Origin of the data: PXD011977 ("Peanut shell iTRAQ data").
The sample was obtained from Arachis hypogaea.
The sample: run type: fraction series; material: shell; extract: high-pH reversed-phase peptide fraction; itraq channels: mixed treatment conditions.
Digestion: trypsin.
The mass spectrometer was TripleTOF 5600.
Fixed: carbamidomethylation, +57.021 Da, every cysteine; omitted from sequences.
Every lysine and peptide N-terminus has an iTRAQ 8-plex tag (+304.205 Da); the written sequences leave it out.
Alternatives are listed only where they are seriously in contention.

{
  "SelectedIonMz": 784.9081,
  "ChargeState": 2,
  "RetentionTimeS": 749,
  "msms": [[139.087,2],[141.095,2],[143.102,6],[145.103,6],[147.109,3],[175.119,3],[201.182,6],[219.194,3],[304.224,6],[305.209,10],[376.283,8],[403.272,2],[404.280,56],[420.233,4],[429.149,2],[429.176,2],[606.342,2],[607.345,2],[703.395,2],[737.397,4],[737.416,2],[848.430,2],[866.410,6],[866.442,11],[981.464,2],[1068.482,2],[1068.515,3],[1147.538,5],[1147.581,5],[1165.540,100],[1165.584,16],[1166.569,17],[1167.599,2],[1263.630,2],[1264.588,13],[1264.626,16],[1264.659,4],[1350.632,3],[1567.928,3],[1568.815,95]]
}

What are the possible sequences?
- VPSDEYVNVSR [secure, 99%]

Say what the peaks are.
175.12 -> y1 | 737.40 -> y6 | 866.44 -> y7 | 981.46 -> y8 | 1068.48 -> y9 | 1165.54 -> y10 | 404.28 -> b1 | 703.40 -> b4 | 848.43 -> y7-H2O | 1147.54 -> y10-H2O | 376.28 -> a1 | 1568.82 -> prec

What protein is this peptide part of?
OCEL domain-containing protein (Ahy_A09g046317, A0A445BPG3), residues 1993 to 2003.

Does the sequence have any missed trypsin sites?
No, none.